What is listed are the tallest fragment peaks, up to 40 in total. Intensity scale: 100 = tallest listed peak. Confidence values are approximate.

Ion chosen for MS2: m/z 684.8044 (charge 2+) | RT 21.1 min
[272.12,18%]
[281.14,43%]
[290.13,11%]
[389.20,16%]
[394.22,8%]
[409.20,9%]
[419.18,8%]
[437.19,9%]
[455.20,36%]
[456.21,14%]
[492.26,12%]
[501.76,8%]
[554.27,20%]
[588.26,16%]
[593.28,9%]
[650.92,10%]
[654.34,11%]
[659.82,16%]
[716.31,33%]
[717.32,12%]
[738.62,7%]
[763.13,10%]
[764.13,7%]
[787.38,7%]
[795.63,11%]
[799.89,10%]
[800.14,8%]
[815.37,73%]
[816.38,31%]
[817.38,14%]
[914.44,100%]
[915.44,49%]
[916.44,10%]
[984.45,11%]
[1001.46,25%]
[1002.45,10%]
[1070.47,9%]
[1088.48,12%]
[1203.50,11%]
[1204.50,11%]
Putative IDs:
  GYTEHQVVSSDF - confident
Formula: C60H85N15O22 | Mass error: -3.7 ppm | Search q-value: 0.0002 | Species: Homo sapiens | Precursor neutral mass: 1367.594 Da | Order not fixed by the main ion series: G1-H5
Annotation: 281.14 y2; 437.19 y4-H2O; 455.20 y4; 456.21 y4 isotope; 554.27 y5; 588.26 b5; 716.31 b6; 717.32 b6 isotope; 787.38 a7; 815.37 b7; 816.38 b7 isotope; 914.44 b8; 915.44 b8 isotope; 984.45 b9-NH3; 1001.46 b9; 1002.45 b9 isotope; 1070.47 b10-H2O; 1088.48 b10; 1203.50 b11

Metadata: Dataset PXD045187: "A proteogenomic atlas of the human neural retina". In terms of species, the sample is from Homo sapiens. Retina homogenised, reduced/alkylated, in-solution digestion with trypsin, chymotrypsin or LysC+AspN; Evosep One C18 (30 samples/day), timsTOF Pro 2, positive mode dda-PASEF. Conditions of this sample: material: neural retina; clinical group: healthy (no visual impairment). Digestion protease: chymotrypsin. The peptides were measured on timsTOF Pro 2. The fragment scans are low resolution (about ±0.5 m/z).